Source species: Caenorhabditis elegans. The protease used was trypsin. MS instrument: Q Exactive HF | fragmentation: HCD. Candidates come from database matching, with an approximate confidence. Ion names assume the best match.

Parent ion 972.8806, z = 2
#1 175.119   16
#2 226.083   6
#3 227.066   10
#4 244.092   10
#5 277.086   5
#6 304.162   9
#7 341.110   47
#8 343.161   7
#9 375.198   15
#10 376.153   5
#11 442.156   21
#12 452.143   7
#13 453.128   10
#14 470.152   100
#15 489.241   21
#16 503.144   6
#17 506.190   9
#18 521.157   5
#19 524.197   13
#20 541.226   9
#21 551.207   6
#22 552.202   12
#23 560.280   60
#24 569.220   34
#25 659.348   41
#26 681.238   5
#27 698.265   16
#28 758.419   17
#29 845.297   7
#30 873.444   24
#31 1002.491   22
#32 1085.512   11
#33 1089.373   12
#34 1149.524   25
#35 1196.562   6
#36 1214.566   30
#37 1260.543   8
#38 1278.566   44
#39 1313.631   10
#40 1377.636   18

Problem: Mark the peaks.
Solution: y1+ +R = 175.119 | y2+ +E = 304.162 | y3+ +A = 375.198 | y4+ +N = 489.241 | y5+ +A = 560.280 | y6+ +V = 659.348 | y7+ +V = 758.419 | y8+ +D = 873.444 | y9+ +E = 1002.491 | y10+ +M[+15.9949] = 1149.524 | y11+ +E = 1278.566 | y12+ +V = 1377.636 | y11-CH4SO+ = 1214.566 | y12-CH4SO+ = 1313.631 | b2-H3PO4+ = 227.066 | b3-H3PO4+ = 341.110 | b4-H3PO4+ = 470.152 | b5-H3PO4+ = 569.220 | b6-H3PO4+ = 698.265 | b7-H3PO4+ = 845.297 | b9-H3PO4+ = 1089.373 | internal-NE-H2O = 226.083 | internal-NE = 244.092 | internal-EM[+15.9949] = 277.086 | internal-NEV = 343.161 | internal-VEM[+15.9949] = 376.153 | internal-EM[+15.9949]ED = 521.157

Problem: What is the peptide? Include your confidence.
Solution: [+42.0106]-S[+79.9663]DNEVEM[+15.9949]EDVVANAER [99%]